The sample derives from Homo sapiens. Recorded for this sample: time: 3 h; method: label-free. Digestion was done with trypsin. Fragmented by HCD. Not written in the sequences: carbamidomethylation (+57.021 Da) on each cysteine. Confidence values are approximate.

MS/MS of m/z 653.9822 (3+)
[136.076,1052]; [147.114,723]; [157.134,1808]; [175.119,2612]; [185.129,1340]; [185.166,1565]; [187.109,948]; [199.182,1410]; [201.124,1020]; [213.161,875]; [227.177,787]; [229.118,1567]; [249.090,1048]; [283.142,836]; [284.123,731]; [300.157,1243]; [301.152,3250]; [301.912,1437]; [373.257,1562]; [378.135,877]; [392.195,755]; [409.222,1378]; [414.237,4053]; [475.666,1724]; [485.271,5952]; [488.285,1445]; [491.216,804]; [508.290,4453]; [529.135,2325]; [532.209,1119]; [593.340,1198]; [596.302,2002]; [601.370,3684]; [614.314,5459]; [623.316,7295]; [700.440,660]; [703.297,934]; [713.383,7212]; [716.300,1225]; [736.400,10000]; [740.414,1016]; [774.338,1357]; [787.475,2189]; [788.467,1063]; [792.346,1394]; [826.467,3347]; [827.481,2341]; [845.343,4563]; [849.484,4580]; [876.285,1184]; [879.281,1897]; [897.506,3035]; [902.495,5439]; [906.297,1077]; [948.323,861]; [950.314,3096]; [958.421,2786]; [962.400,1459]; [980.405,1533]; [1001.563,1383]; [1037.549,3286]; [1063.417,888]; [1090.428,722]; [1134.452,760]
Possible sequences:
1) M[Oxidation]TELETAMGMIIDVFSR [high, 99%]
Chemical formula: C83H138N20O28S3
Precursor mass error: +4.9 ppm
Protein match: Protein S100-P (S100P, P25815)
Ions assigned: 175.119 -> y1+ +R; 409.222 -> y3+ +FS; 508.290 -> y4+ +V; 623.316 -> y5+ +D; 736.400 -> y6+ +I; 849.484 -> y7+ +I; 1037.549 -> y9+ +GM; 249.090 -> b2+ +M[Oxidation]T; 378.135 -> b3+ +E; 491.216 -> b4+ +L; 792.346 -> b7+ +ETA; 980.405 -> b9+ +MG; 392.195 -> y3-NH3+; 703.297 -> b6-H2O+; 774.338 -> b7-H2O+; 962.400 -> b9-H2O+
Likely also present: GHYTEGAELVDSVLDVVR (3+, m/z 653.67): 373.257 -> y3+; 488.285 -> y4+; 601.370 -> y5+; 700.440 -> y6+; 716.300 -> b7+; 845.343 -> b8+; 902.495 -> y8+; 1001.563 -> y9+